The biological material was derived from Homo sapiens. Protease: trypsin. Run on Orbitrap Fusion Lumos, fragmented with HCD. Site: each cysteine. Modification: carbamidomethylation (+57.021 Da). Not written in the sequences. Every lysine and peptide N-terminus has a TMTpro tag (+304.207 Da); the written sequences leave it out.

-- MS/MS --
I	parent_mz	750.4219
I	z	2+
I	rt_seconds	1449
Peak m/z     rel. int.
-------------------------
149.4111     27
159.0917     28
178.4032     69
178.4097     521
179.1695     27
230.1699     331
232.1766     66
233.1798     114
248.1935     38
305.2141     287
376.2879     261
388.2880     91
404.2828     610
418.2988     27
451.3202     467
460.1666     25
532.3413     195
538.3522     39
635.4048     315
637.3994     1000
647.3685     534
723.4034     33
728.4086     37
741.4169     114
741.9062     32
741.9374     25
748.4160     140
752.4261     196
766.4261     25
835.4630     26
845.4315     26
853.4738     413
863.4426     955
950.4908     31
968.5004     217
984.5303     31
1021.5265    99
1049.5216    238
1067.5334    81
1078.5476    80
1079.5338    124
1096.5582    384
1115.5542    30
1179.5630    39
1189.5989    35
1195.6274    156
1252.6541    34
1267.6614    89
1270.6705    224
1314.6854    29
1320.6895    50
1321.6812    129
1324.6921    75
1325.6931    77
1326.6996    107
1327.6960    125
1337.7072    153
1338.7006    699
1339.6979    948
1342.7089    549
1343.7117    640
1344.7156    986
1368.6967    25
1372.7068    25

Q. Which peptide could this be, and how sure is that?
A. VQDTDWK (confidence 99%)

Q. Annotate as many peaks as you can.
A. imm(W) = 159.0917; cleaved tag = 305.2141; a1 = 376.2879; b1 = 404.2828; y1 = 451.3202; internal QDTD = 460.1666; b2 = 532.3413; y2 = 637.3994; b3 = 647.3685; prec-H2O²⁺ = 741.4169; prec-NH3²⁺ = 741.9062; b4 = 748.4160; y3 = 752.4261; y4-H2O = 835.4630; b5-H2O = 845.4315; y4 = 853.4738; b5 = 863.4426; y5-H2O = 950.4908; y5 = 968.5004; a6 = 1021.5265; b6 = 1049.5216; y6-H2O = 1078.5476; y6-NH3 = 1079.5338; y6 = 1096.5582